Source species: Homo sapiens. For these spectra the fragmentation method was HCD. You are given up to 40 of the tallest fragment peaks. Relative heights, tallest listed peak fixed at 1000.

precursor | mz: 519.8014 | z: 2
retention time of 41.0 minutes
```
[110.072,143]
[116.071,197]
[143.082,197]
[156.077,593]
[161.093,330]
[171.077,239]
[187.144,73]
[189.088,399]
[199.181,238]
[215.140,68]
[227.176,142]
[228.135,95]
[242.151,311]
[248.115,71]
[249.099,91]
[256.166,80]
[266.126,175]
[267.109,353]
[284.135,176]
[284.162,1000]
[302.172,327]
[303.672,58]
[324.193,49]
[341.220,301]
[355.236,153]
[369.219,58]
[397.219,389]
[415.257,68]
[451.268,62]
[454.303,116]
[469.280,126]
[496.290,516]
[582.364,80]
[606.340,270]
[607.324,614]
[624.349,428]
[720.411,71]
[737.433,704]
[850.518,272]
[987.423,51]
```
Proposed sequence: STLLQVLQH (99%)
Calculated mass: 1037.5869 Da
Cleavages seen: 7 of 8
Protein's organism: Homo sapiens
Measured neutral mass: 1037.588 Da
Residues the ladder does not order: S1-T2
Labelled peaks: 284.16 = b(3)-H2O, 737.43 = y(6), 607.32 = y(5)-NH3, 156.08 = y(1), 496.29 = y(4), 624.35 = y(5), 189.09 = b(2), 397.22 = y(3), 267.11 = y(2)-NH3, 161.09 = a(2), 302.17 = b(3), 242.15 = int(LQ), 341.22 = int(LQV), 850.52 = y(7), 171.08 = b(2)-H2O, 199.18 = int(LL-CO), 284.14 = y(2), 266.13 = y(2)-H2O, 355.24 = int(LLQ), 110.07 = H immonium, 227.18 = int(LL), 469.28 = int(QVLQ), 454.30 = int(LLQV), 228.14 = int(QV), 187.14 = int(TL-CO), 720.41 = y(6)-NH3, 215.14 = int(TL), 415.26 = b(4), 369.22 = y(6)++